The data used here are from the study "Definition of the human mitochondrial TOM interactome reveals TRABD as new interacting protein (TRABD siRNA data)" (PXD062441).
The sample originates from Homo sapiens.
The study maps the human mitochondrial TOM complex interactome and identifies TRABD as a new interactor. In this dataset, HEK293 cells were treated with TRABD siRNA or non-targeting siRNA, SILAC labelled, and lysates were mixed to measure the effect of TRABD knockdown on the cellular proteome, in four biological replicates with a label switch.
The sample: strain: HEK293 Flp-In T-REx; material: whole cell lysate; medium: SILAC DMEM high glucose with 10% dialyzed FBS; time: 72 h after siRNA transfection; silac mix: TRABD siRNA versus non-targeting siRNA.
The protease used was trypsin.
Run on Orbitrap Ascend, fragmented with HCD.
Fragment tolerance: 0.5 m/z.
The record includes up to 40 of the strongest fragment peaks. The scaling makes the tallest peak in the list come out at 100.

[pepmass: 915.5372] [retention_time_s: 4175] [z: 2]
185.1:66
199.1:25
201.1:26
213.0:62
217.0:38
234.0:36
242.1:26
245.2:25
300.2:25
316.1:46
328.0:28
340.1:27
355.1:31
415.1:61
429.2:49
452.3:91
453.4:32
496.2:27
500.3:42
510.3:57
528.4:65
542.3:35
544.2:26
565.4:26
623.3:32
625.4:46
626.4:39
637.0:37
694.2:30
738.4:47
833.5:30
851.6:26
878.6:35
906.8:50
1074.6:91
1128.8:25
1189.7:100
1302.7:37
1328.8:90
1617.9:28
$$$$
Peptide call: LVSDIIDPVALEIPLSK[Label:13C(6)15N(2)] (99%)
Modifications: a heavy SILAC label on K17
Mass error: -2.3 ppm
Share of listed intensity explained: 60%
Cleavages seen: 12 of 16
Neutral mass: 1829.060 Da
Stretches of unproven order: L1-V2, P8-V9, A10-L11, S16-K17
Fragment ions:
mz,ion
185.1,a2
213.0,b2
242.1,y2
300.2,b3
355.1,y3
415.1,b4
452.3,y4
453.4,y4 isotope
500.3,a5
510.3,b5-H2O
528.4,b5
565.4,y5
623.3,b6-H2O
694.2,y6
738.4,b7-H2O
878.6,y8
906.8,prec-H2O++
1074.6,y10
1189.7,y11
1302.7,y12
1617.9,y15